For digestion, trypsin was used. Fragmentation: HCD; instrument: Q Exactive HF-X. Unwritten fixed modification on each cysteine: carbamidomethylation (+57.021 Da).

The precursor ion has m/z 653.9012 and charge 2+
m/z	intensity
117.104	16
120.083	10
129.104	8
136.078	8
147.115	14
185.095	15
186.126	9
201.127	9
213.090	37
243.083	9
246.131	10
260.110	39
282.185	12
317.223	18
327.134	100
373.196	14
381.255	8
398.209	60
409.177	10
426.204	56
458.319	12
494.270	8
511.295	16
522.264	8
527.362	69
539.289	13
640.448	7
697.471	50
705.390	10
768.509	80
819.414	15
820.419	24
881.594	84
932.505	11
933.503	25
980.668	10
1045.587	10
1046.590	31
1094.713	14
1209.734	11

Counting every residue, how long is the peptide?
13 residues.

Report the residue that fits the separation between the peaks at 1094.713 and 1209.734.
Delta = 115.021; match: aspartate (D) (residue mass 115.027).

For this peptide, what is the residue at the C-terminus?
Lysine, i.e. K.

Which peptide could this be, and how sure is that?
1. PDNVLAGLPIGIK: very high

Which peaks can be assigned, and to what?
327.134 [b3+] | 881.594 [y9+] | 768.509 [y8+] | 527.362 [y5+] | 398.209 [a4+] | 426.204 [b4+] | 697.471 [y7+] | 213.090 [b2+] | 317.223 [y3+] | 511.295 [a5+] | 185.095 [a2+] | 1094.713 [y11+] | 147.115 [y1+] | 539.289 [b5+] | 1209.734 [y12+] | 980.668 [y10+] | 409.177 [b4-NH3+] | 129.104 [y1-H2O+] | 522.264 [b5-NH3+] | 381.255 [internal GLPI] | 640.448 [y6+]

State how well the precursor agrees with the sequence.
theoretical_mz=653.8901; error=+17.0 ppm.